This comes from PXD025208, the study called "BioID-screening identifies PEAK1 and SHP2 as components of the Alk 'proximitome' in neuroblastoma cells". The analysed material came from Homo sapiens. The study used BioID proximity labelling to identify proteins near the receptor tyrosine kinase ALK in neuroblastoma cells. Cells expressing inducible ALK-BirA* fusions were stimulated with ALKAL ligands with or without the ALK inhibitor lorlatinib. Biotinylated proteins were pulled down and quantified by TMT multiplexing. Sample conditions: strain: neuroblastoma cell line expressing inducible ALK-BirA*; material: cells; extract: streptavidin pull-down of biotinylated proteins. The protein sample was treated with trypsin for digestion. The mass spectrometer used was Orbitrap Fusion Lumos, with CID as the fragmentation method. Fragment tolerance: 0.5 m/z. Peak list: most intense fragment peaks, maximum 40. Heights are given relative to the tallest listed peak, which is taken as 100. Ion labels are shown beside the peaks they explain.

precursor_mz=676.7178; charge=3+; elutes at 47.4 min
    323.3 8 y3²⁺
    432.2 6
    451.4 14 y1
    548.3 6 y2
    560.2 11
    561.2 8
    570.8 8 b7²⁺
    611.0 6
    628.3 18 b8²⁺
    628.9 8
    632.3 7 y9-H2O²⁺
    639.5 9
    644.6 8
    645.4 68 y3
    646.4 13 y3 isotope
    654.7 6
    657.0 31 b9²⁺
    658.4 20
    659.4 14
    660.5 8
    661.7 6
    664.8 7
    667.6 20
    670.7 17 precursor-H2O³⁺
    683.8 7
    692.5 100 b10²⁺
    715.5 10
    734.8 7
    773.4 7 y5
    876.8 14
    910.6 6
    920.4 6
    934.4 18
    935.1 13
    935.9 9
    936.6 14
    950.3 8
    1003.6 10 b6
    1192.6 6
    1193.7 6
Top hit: [TMTpro]-ELSLQQHDGAPPK[TMTpro] (prob. 99%)
PTMs: a TMTpro tag on the N-terminus and a TMTpro tag on K13
Elemental formula: C77[13C]14H148N20[15N]4O27
Precursor error: +0.9 ppm
Intensity explained: 54%
Bonds covered: 7 of 12
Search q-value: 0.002
Protein: Tetratricopeptide repeat protein 28 (TTC28, Q96AY4)
Neutral mass: 2027.132 Da
Residues whose order the peaks leave open: E1-Q6